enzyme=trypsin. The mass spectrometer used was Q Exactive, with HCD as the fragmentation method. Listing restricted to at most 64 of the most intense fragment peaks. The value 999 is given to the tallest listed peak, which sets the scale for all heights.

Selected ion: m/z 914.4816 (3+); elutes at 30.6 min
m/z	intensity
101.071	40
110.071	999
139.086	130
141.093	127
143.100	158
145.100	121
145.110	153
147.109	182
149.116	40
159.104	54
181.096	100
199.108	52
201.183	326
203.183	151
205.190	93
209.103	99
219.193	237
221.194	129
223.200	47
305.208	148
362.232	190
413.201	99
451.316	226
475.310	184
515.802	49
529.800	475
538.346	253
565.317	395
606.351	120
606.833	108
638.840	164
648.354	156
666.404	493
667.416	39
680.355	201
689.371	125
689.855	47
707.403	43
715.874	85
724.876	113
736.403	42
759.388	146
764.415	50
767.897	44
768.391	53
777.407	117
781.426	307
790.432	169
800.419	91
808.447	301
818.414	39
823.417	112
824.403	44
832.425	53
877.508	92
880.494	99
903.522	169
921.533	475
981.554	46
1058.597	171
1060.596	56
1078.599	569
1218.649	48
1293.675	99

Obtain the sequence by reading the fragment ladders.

Given a precursor m/z of 914.4816 and a charge of 3+, the neutral mass equals 2740.423 Da.

y ions: C-terminus first, starting mass water plus a proton (19.018):
y1 451.316: +432.298 = K(+304.21)
y2 538.346: +87.030 = S
y ion 666.404: +128.058 = a gap, perhaps Q, or A + G
y ion 781.426: +115.022 = D
y ion 880.494: +99.068 = V
y ion 981.554: +101.060 = T
y ion 1078.599: +97.045 = P
y ion 1293.675: +215.076 = a gap, perhaps N + T, or Q + S
From the final y ion to the full peptide (MH+): 1447.76 = an open gap

From the N-terminus, the b series, with one proton (1.007) as its origin:
b1 362.232: +361.225 = G with the terminal +304.21
b2 475.310: +113.078 = L/I
b3 606.351: +131.041 = M
b4 707.403: +101.052 = T
b5 808.447: +101.044 = T
b6 921.533: +113.086 = L/I
b7 1058.597: +137.064 = H

Between the cleavages of b 1058.597 and y 1293.675, by the precursor mass: 390.17 = an open gap

Result: (itraq8)-GLMTTLH{390.17}{215.076}PTVD{128.058}SK(itraq8), incomplete where a mass is shown. Any L could be I.

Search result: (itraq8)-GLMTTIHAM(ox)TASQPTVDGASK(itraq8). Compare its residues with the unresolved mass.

- AM(ox)TA: calculated 390.157, observed 390.17
- SQ: calculated 215.091, observed 215.076
- GA: calculated 128.059, observed 128.058
Calculated mass 2740.435 Da; observed 2740.423 Da.

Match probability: 0.99
Fragment ions: 101.071 is Q immonium, 110.071 is H immonium, 181.096 is internal PT-H2O, 199.108 is internal PT, 209.103 is internal HA, 305.208 is tag ion, 362.232 is b1, 413.201 is internal PTVD, 451.316 is y1, 475.310 is b2, 529.800 is b7²⁺, 538.346 is y2, 565.317 is b8²⁺, 606.351 is b3, 638.840 is b9²⁺, 666.404 is y4, 680.355 is b10-H2O²⁺, 689.371 is b10²⁺, 707.403 is b4, 715.874 is b11-H2O²⁺, 724.876 is b11²⁺, 759.388 is b12-H2O²⁺, 764.415 is y5-NH3, 768.391 is b12²⁺, 781.426 is y5, 790.432 is b5-H2O, 808.447 is b5, 823.417 is b13-H2O²⁺, 832.425 is b13²⁺, 880.494 is y6, 903.522 is b6-H2O, 921.533 is b6, 981.554 is y7, 1058.597 is b7, 1060.596 is y8-H2O, 1078.599 is y8, 1293.675 is y10